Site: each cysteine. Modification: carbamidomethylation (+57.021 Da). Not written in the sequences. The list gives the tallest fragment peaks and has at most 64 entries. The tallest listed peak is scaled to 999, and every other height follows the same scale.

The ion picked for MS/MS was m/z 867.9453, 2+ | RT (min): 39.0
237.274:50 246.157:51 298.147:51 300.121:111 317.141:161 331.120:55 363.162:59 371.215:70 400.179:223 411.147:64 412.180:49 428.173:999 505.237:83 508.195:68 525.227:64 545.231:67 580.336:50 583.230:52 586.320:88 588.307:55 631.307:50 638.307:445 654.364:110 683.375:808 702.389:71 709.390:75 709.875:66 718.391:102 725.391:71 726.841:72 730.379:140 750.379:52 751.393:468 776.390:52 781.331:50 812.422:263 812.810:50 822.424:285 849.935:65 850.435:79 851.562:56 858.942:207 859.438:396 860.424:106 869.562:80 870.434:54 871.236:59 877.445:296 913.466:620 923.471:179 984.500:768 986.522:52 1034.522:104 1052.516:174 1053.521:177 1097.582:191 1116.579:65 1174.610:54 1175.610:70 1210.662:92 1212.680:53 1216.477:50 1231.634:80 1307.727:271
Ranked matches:
  PSDQPLLATEPSLNPR (confidence 99%)
Elemental formula: C75H123N21O26
Error: -10.8 ppm
Intensity explained: 74%
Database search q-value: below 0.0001
Explained peaks: b(3) = 300.121; int. SDQ = 331.120; a(4) = 400.179; b(4)-NH3 = 411.147; b(4) = 428.173; b(5)-NH3 = 508.195; b(5) = 525.227; y(5) = 586.320; b(6) = 638.307; y(12)(2+) = 654.364; y(6) = 683.375; y(13)-H2O(2+) = 709.390; y(13)-NH3(2+) = 709.875; y(13)(2+) = 718.391; b(7) = 751.393; y(7) = 812.422; b(8) = 822.424; parent-H2O(2+) = 858.942; parent-NH3(2+) = 859.438; y(8) = 913.466; b(9) = 923.471; y(9) = 984.500; b(10)-H2O = 1034.522; b(10) = 1052.516; b(10) isotope = 1053.521; y(10) = 1097.582; y(11) = 1210.662; y(12) = 1307.727

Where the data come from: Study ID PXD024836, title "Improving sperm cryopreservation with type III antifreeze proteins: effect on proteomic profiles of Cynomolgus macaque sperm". Sample details: organism: Macaca fascicularis; material: sperm. Protease: trypsin. Run on timsTOF Pro.